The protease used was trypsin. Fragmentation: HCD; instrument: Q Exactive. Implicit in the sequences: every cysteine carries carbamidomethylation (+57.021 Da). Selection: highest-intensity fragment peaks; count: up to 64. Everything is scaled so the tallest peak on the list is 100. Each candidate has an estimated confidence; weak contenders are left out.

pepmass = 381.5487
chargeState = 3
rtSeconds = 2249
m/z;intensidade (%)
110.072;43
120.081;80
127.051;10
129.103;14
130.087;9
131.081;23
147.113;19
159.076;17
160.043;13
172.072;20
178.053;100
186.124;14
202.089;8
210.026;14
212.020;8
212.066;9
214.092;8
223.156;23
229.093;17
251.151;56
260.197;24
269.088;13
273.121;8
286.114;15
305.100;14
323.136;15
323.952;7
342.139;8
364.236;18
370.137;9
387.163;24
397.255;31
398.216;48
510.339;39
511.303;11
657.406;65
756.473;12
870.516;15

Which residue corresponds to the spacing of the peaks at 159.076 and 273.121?
Peak-to-peak difference 114.045; matches asparagine (N), residue mass 114.043.

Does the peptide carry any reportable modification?
No, nothing to report.

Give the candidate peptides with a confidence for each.
1. TGNNVFLHIK (confidence 0.99)

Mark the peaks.
110.072 = imm. H, 120.081 = imm. F, 129.103 = y1-H2O, 130.087 = y1-NH3, 131.081 = a2, 147.113 = y1, 159.076 = b2, 172.072 = GN internal, 223.156 = LH-CO internal, 229.093 = NN internal, 251.151 = LH internal, 260.197 = y2, 273.121 = b3, 286.114 = GNN internal, 364.236 = LHI internal, 370.137 = b4-NH3, 387.163 = b4, 397.255 = y3, 398.216 = FLH internal, 510.339 = y4, 511.303 = FLHI internal, 657.406 = y5, 756.473 = y6, 870.516 = y7

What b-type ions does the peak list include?
b2, b3 and b4.

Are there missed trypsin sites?
Missed sites: 0.